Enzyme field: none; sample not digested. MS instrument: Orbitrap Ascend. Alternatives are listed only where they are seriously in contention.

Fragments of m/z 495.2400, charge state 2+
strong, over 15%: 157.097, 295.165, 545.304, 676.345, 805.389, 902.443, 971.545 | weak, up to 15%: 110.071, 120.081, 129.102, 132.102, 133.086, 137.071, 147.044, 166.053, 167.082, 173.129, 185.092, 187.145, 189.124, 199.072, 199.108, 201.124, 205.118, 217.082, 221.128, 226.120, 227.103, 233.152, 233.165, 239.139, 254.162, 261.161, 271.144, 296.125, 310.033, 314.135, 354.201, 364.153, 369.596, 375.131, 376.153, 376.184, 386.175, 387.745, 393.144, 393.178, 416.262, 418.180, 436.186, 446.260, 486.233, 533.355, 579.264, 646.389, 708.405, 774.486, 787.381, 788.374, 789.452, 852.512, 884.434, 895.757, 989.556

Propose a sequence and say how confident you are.
SPEMERAGL, confident

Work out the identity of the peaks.
902.44  y8
805.39  y7
676.35  y6
545.30  y5
157.10  a2
884.43  y8-H2O
185.09  b2
314.14  b3
787.38  y7-H2O
416.26  y4
199.11  internal PE-CO
227.10  internal PE
132.10  y1
296.13  b3-H2O
167.08  b2-H2O
189.12  y2
486.23  parent-H2O^2+